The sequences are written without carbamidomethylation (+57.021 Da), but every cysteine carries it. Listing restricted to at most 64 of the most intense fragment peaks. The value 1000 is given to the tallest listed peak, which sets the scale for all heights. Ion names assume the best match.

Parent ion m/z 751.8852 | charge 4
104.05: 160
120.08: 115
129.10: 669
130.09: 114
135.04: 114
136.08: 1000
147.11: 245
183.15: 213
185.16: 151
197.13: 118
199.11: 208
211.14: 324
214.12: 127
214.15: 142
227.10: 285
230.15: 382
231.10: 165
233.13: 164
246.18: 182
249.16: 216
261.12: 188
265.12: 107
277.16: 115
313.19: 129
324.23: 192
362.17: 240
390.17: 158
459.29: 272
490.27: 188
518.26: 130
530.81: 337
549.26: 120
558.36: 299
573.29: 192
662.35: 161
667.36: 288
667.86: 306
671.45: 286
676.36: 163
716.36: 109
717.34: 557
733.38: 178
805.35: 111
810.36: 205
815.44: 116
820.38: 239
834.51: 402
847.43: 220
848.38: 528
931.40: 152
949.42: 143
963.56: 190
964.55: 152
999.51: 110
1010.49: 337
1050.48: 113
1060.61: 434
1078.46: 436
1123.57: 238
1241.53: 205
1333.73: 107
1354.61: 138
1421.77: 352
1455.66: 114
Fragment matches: 104.05 = imm M, 129.10 = y1-18, 130.09 = y1-17, 136.08 = imm Y, 147.11 = y1, 199.11 = TP internal, 214.12 = VN internal, 227.10 = PE internal, 230.15 = y4(2+), 231.10 = TE internal, 233.13 = PY-28 internal, 246.18 = y2, 249.16 = YI-28 internal, 261.12 = PY internal, 265.12 = YT internal, 277.16 = YI internal, 313.19 = VNV internal, 362.17 = PYT internal, 390.17 = PEY internal, 459.29 = y4, 490.27 = TKPY internal, 530.81 = y9(2+), 558.36 = y5, 573.29 = b5, 671.45 = y6, 716.36 = PEYLVN internal, 717.34 = b7, 820.38 = a8, 834.51 = y7, 848.38 = b8, 931.40 = b9-18, 949.42 = b9, 963.56 = y8, 1060.61 = y9, 1078.46 = b10, 1241.53 = b11, 1354.61 = b12, 1421.77 = y12, 1455.66 = b13
Top hit: MRGVESGMTEYITKPYTPEYLVNVVK
Certainty: 99%
Also possible: none
PTMs: none; Molecular formula: C135H214N32O41S2; Calculated monoisotopic mass: 3003.5086 Da; Precursor error: +1.0 ppm; Share of listed intensity explained: 70%; Protein: histidine kinase (cheA, A0AAI8QHY6); Taxon: Helicobacter cinaedi

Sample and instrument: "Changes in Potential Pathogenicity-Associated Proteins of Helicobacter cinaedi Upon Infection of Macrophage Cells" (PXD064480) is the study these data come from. Sample from Helicobacter cinaedi CCUG 18818 = ATCC BAA-847. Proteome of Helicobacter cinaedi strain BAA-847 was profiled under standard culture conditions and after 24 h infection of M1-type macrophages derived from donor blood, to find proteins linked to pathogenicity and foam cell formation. Sample details: strain: ATCC BAA-847. Digestion of the proteins employed trypsin. The data come from Q Exactive HF.